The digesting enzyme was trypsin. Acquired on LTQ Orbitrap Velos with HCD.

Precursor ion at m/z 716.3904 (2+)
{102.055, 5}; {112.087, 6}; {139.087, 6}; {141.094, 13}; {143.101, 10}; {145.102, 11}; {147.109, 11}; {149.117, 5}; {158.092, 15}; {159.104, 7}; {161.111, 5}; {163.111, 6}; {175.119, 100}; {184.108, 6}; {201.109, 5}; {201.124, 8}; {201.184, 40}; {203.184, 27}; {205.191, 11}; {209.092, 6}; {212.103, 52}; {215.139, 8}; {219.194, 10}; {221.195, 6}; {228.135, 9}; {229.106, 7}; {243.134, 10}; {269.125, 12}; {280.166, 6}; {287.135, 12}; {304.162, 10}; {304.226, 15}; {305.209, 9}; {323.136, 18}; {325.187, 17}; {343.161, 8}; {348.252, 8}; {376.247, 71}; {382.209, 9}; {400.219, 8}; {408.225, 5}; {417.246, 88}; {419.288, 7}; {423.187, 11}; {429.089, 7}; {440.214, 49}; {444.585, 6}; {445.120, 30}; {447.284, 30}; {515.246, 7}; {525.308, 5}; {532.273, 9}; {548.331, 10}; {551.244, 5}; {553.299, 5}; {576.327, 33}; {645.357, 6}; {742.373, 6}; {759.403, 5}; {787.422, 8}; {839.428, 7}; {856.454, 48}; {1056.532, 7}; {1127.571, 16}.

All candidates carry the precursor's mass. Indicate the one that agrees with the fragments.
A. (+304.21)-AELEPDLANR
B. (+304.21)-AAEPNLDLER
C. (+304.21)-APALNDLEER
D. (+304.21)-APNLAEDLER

Best fit: B
The b and y ions that match come to 3 for A, 12 for B, 4 for C and 6 for D.

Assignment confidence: near certain, 99%
Fragment ions: 102.055 Imm-E; 112.087 Imm-R-NH3; 158.092 y1-NH3; 175.119 y1; 184.108 internal-PN-CO; 212.103 internal-PN; 215.139 internal-LE-CO; 228.135 internal-NL; 243.134 internal-LE; 287.135 y2-NH3; 304.162 y2; 305.209 whole tag; 325.187 internal-PNL; 343.161 internal-NLD; 348.252 a1; 376.247 b1; 400.219 y3-NH3; 417.246 y3; 419.288 a2; 440.214 internal-PNLD; 447.284 b2; 515.246 y4-NH3; 532.273 y4; 548.331 a3; 553.299 internal-PNLDL; 576.327 b3; 645.357 y5; 742.373 y6-NH3; 759.403 y6; 787.422 b5; 839.428 y7-NH3; 856.454 y7; 1056.532 y9